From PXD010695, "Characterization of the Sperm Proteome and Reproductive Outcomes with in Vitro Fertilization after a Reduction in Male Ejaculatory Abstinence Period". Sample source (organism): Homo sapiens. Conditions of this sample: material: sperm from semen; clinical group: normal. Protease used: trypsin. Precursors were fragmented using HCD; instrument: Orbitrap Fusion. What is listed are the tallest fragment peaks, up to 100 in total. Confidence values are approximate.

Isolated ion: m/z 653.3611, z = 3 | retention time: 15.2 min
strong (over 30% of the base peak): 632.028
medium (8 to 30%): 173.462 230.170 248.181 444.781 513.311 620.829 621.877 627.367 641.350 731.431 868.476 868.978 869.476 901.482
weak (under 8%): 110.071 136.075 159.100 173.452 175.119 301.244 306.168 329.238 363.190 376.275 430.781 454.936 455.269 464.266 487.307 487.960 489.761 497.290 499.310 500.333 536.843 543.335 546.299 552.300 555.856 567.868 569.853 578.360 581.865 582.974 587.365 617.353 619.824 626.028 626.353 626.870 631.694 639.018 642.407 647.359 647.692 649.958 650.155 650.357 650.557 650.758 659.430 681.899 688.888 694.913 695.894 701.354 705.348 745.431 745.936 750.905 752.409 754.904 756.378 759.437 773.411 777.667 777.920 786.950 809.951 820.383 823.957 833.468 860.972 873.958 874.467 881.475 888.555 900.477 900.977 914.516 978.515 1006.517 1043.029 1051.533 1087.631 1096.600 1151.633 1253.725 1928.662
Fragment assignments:
110.071 → H immonium
175.119 → y1
230.170 → whole tag
444.781 → b4²⁺
513.311 → b5²⁺
569.853 → b6²⁺
627.367 → b7²⁺
632.028 → precursor-CH4SO³⁺
641.350 → y5-CH4SO
647.359 → precursor-H2O³⁺
647.692 → precursor-H2O³⁺+i
695.894 → b8²⁺
705.348 → y5
745.431 → b9²⁺
745.936 → b9²⁺+i
756.378 → y6-CH4SO
820.383 → y6
888.555 → b4
1006.517 → y8-CH4SO
1253.725 → b7
Interpretation: (tmt)-TK(tmt)AEHLDHVM(ox)FR
Probability correct: 99%
Alternatives: n/a
PTMs: a TMT 6/10/11-plex tag on the N-terminus, a TMT 6/10/11-plex tag on K2 and oxidation on M10
Chemical formula: C81[13C]8H142N22[15N]2O23S
Precursor mass error: +0.3 ppm
Backbone bonds with an ion: 7 of 11
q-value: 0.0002
Protein: Phosphoacetylglucosamine mutase (PGM3, O95394)
Protein's organism: Homo sapiens
Measured neutral mass: 1957.061 Da
Order not fixed by the main ion series: T1-E4, M10-F11